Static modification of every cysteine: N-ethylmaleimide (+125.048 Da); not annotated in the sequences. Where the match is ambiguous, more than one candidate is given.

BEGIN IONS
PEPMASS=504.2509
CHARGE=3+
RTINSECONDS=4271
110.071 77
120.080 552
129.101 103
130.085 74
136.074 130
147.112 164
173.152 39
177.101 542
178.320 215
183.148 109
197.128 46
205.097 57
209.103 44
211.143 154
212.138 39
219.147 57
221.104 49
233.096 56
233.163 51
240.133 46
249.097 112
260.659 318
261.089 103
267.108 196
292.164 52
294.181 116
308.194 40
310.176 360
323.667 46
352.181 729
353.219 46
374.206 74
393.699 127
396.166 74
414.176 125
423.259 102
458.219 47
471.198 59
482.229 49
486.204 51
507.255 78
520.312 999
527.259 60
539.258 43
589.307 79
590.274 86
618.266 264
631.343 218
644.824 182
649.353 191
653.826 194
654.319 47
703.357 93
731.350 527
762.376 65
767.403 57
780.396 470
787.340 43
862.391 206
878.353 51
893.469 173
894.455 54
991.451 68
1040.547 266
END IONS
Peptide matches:
  GFEHFIMEPLYK | very strong, 99%
Modifications: none; Monoisotopic mass: 1509.7326 Da; Error: -1.2 ppm; Backbone bonds with an ion: 10 of 11; Neutral mass: 1509.731 Da
Fragment matches: H immonium = 110.07, F immonium = 120.08, y1-H2O+ = 129.10, y1-NH3+ = 130.09, Y immonium = 136.07, y1+ = 147.11, a2+ = 177.10, internal-PL-CO = 183.15, b2+ = 205.10, internal-PL = 211.14, internal-ME-CO = 233.10, internal-EH-H2O = 249.10, y4++ = 260.66, internal-ME = 261.09, internal-EH = 267.11, y2-H2O+ = 292.16, y2+ = 310.18, internal-PLY = 374.21, internal-FEH-H2O = 396.17, internal-FEH = 414.18, y3+ = 423.26, b4+ = 471.20, y4+ = 520.31, internal-EHFI = 527.26, y9++ = 589.31, a5+ = 590.27, b5+ = 618.27, y5-H2O+ = 631.34, y10-H2O++ = 644.82, y5+ = 649.35, y10++ = 653.83, a6+ = 703.36, b6+ = 731.35, y6+ = 780.40, b7+ = 862.39, y8+ = 1040.55

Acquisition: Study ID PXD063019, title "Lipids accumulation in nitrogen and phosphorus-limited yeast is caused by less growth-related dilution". Species in the dataset: Yarrowia lipolytica and Rhodotorula toruloides. Sample details: strain: IFO0880; material: cells; method: label-free data-dependent acquisition, Orbitrap Fusion Lumos. Proteins were digested with trypsin. The peptide ions were fragmented by HCD.